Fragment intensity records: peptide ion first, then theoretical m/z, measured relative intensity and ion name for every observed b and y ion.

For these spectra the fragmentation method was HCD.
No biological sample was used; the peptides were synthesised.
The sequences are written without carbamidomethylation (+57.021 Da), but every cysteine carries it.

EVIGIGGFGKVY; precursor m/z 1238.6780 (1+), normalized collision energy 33
727.377 (1.00) = y(7)
1057.604 (0.97) = b(11)
399.224 (0.86) = b(4)
897.483 (0.66) = y(9)
1010.567 (0.39) = y(10)
670.356 (0.32) = y(6)
466.266 (0.29) = y(4)
958.536 (0.29) = b(10)
229.118 (0.25) = b(2)
409.245 (0.25) = y(3)
626.351 (0.25) = b(7)
840.461 (0.23) = y(8)
613.334 (0.22) = y(5)
512.308 (0.21) = b(5)
773.419 (0.21) = b(8)
830.441 (0.15) = b(9)
342.202 (0.11) = b(3)
569.329 (0.08) = b(6)
281.150 (0.06) = y(2)

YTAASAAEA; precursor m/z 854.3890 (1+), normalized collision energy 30
565.262 (1.00) = b(6)
336.155 (0.97) = b(3)
407.193 (0.82) = b(4)
265.118 (0.68) = b(2)
494.225 (0.58) = b(5)
636.299 (0.45) = b(7)
448.204 (0.37) = y(5)
219.098 (0.29) = y(2)
290.135 (0.26) = y(3)
765.341 (0.24) = b(8)

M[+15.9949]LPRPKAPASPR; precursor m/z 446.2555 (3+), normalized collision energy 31
538.820 (1.00) = y(10)^2
264.150 (0.30) = y(5)^2
527.294 (0.30) = y(5)
430.241 (0.14) = y(4)
595.362 (0.08) = y(11)^2
359.204 (0.07) = y(3)
823.478 (0.07) = y(8)
810.465 (0.06) = b(7)
261.127 (0.05) = b(2)
598.331 (0.05) = y(6)
175.119 (0.04) = y(1)
405.736 (0.04) = b(7)^2
739.428 (0.03) = b(6)
272.172 (0.02) = y(2)
299.669 (0.02) = y(6)^2
490.293 (0.02) = y(9)^2
514.281 (0.01) = b(4)

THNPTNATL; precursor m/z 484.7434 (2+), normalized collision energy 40
239.114 (1.00) = b(2)
353.157 (0.70) = b(3)
132.102 (0.32) = y(1)
233.150 (0.31) = y(2)
665.300 (0.19) = b(6)
736.337 (0.12) = b(7)
551.257 (0.08) = b(5)
368.672 (0.04) = b(7)^2
450.210 (0.04) = b(4)
276.132 (0.01) = b(5)^2
333.154 (0.01) = b(6)^2

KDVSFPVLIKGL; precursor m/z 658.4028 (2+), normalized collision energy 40
317.218 (1.00) = y(3)
577.298 (0.56) = b(5)
244.129 (0.44) = b(2)
132.102 (0.37) = y(1)
773.419 (0.37) = b(7)
343.198 (0.30) = b(3)
886.503 (0.26) = b(8)
430.302 (0.11) = y(4)
739.508 (0.11) = y(7)
189.123 (0.07) = y(2)
337.679 (0.07) = b(6)^2
430.230 (0.07) = b(4)
999.587 (0.04) = b(9)

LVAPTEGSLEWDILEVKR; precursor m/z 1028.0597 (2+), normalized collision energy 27
886.465 (1.00) = y(15)^2
921.983 (0.59) = y(16)^2
1444.779 (0.09) = y(12)
213.160 (0.08) = b(2)
1058.599 (0.08) = y(8)
1187.642 (0.08) = y(9)
757.493 (0.07) = y(6)
175.119 (0.05) = y(1)
1387.758 (0.05) = y(11)
1771.922 (0.05) = y(15)
284.197 (0.04) = b(3)
531.325 (0.04) = y(4)
644.409 (0.04) = y(5)
872.520 (0.04) = y(7)
971.518 (0.04) = y(17)^2
1300.726 (0.04) = y(10)
402.282 (0.03) = y(3)
997.520 (0.03) = b(10)
611.340 (0.02) = b(6)
868.477 (0.02) = b(9)
303.214 (0.01) = y(2)
755.393 (0.01) = b(8)
837.938 (0.01) = y(14)^2
1573.822 (0.01) = y(13)

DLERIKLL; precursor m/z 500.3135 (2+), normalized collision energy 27
434.766 (1.00) = b(7)^2
755.441 (0.60) = b(6)
245.186 (0.30) = y(2)
442.800 (0.18) = y(7)^2
771.509 (0.15) = y(6)
627.346 (0.12) = b(5)
229.118 (0.10) = b(2)
132.102 (0.08) = y(1)
868.525 (0.08) = b(7)
514.262 (0.07) = b(4)
378.224 (0.06) = b(6)^2
373.281 (0.05) = y(3)
642.466 (0.05) = y(5)
386.258 (0.03) = y(6)^2
358.161 (0.02) = b(3)
486.365 (0.02) = y(4)
321.737 (0.01) = y(5)^2

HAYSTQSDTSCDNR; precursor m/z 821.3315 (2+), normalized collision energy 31
209.103 (1.00) = b(2)
1433.560 (0.71) = y(12)
289.162 (0.45) = y(2)
1270.496 (0.33) = y(11)
1504.597 (0.28) = y(13)
954.358 (0.26) = y(8)
752.299 (0.24) = y(6)
372.167 (0.22) = b(3)
1183.464 (0.15) = y(10)
867.326 (0.11) = y(7)
1082.417 (0.11) = y(9)
564.219 (0.08) = y(4)
651.252 (0.07) = y(5)
890.364 (0.06) = b(8)
688.305 (0.05) = b(6)

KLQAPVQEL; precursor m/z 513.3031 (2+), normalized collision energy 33
637.403 (1.00) = b(6)
441.282 (0.96) = b(4)
132.102 (0.72) = y(1)
765.462 (0.42) = b(7)
370.245 (0.30) = b(3)
538.335 (0.26) = b(5)
269.671 (0.24) = b(5)^2
894.504 (0.19) = b(8)
261.145 (0.11) = y(2)
585.324 (0.11) = y(5)
389.203 (0.09) = y(3)
319.205 (0.07) = b(6)^2
242.186 (0.05) = b(2)
656.361 (0.05) = y(6)
383.235 (0.04) = b(7)^2
447.756 (0.04) = b(8)^2

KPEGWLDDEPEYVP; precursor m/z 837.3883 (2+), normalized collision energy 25
730.322 (1.00) = b(12)^2
779.857 (0.47) = b(13)^2
116.071 (0.45) = y(1)
648.791 (0.40) = b(11)^2
1296.574 (0.37) = b(11)
1459.638 (0.34) = b(12)
1070.479 (0.32) = b(9)
1558.706 (0.28) = b(13)
215.139 (0.17) = y(2)
584.269 (0.07) = b(10)^2
598.298 (0.06) = b(5)
941.436 (0.06) = b(8)
711.382 (0.05) = b(6)
355.198 (0.03) = b(3)
826.409 (0.03) = b(7)
535.743 (0.02) = b(9)^2

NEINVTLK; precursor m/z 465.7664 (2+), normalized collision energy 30
687.440 (1.00) = y(6)
574.356 (0.86) = y(5)
147.113 (0.60) = y(1)
244.093 (0.49) = b(2)
361.245 (0.43) = y(3)
260.197 (0.30) = y(2)
816.483 (0.30) = y(7)
357.177 (0.11) = b(3)
671.336 (0.09) = b(6)

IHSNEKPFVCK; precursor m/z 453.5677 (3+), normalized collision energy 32
650.333 (1.00) = y(5)
307.143 (0.74) = y(2)
251.150 (0.67) = b(2)
325.670 (0.64) = y(5)^2
406.212 (0.49) = y(3)
553.280 (0.40) = y(4)
554.776 (0.30) = y(9)^2
623.306 (0.20) = y(10)^2
581.268 (0.18) = b(5)
147.113 (0.14) = y(1)
338.182 (0.10) = b(3)
778.428 (0.07) = y(6)
452.225 (0.06) = b(4)
511.260 (0.04) = y(8)^2
709.363 (0.04) = b(6)
907.471 (0.04) = y(7)
1108.546 (0.04) = y(9)
389.718 (0.03) = y(6)^2
454.239 (0.03) = y(7)^2
477.246 (0.03) = b(8)^2
1021.514 (0.02) = y(8)
403.711 (0.01) = b(7)^2

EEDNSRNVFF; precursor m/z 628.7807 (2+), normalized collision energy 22
944.407 (1.00) = b(8)
313.155 (0.88) = y(2)
472.707 (0.42) = b(8)^2
166.086 (0.40) = y(1)
546.241 (0.35) = b(9)^2
1091.475 (0.29) = b(9)
998.469 (0.23) = y(8)
259.092 (0.09) = b(2)
845.338 (0.09) = b(7)
769.399 (0.08) = y(6)
883.442 (0.06) = y(7)
423.173 (0.05) = b(7)^2
682.367 (0.04) = y(5)
412.223 (0.02) = y(3)
731.295 (0.02) = b(6)
374.119 (0.01) = b(3)

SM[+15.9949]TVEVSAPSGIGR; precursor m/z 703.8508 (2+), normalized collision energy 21
744.400 (1.00) = y(8)
586.331 (0.90) = y(6)
972.511 (0.69) = y(10)
843.468 (0.43) = y(9)
657.368 (0.39) = y(7)
663.302 (0.34) = b(6)
235.075 (0.31) = b(2)
435.191 (0.30) = b(4)
564.233 (0.28) = b(5)
1172.627 (0.25) = y(12)
336.122 (0.20) = b(3)
821.371 (0.20) = b(8)
232.140 (0.17) = y(2)
1071.579 (0.14) = y(11)
750.334 (0.13) = b(7)
1175.561 (0.05) = b(12)
402.246 (0.03) = y(4)
586.817 (0.03) = y(12)^2
175.119 (0.02) = y(1)
489.278 (0.02) = y(5)
660.335 (0.02) = y(13)^2
345.224 (0.01) = y(3)